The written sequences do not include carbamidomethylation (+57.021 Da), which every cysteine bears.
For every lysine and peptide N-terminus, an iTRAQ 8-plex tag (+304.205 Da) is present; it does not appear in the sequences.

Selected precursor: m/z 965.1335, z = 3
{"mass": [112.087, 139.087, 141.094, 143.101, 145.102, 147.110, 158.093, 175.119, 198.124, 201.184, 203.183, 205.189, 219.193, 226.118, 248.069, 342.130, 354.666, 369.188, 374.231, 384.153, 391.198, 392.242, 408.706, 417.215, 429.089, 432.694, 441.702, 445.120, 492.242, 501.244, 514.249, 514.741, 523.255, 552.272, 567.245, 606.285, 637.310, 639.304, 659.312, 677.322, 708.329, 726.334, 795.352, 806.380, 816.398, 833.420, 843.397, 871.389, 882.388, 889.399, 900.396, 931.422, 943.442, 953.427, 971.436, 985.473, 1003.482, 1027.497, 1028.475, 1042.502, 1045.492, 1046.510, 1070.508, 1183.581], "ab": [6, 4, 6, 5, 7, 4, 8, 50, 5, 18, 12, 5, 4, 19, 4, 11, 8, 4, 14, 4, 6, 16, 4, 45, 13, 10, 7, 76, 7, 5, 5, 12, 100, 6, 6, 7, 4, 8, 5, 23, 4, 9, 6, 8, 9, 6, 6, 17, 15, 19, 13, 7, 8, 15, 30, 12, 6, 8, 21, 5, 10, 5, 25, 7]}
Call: SCSSSSAVIVPQPEDPDRANTSER
Est. probability: 0.99
Mods: only the fixed ones | Calculated monoisotopic mass: 2892.3826 Da | Mass error: -1.4 ppm | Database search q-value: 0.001 | Order not shown by the fragments: P11-D15, P16-D17, S22-E23
Fragment matches: {"112.087": "immonium R-NH3", "158.093": "y1-NH3", "175.119": "y1", "198.124": "internal PQ-CO", "226.118": "internal PQ", "248.069": "internal CS", "342.130": "internal PED", "369.188": "internal PDR", "391.198": "y3", "392.242": "b1", "408.706": "y7-NH3++", "417.215": "y7++", "492.242": "y4", "514.249": "y9-H2O++", "514.741": "y9-NH3++", "523.255": "y9++", "552.272": "b2", "567.245": "internal PQPED", "606.285": "y5", "639.304": "b3", "659.312": "y6-H2O", "677.322": "y6", "708.329": "b4-H2O", "726.334": "b4", "795.352": "b5-H2O", "806.380": "y14++", "816.398": "y7-NH3", "833.420": "y7", "882.388": "b6-H2O", "900.396": "b6", "931.422": "y8-NH3", "943.442": "a7", "953.427": "b7-H2O", "971.436": "b7", "1027.497": "y9-H2O", "1028.475": "y9-NH3", "1042.502": "a8", "1045.492": "y9", "1046.510": "y9 13C", "1070.508": "b8", "1183.581": "b9"}

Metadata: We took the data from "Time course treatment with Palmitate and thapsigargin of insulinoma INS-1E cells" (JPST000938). Sample species: Rattus rattus. Conditions of this sample: material: INS-1E insulinoma cells; strain: INS-1E. Cleaved with trypsin. Fragment spectra were generated by HCD and measured on LTQ Orbitrap Velos.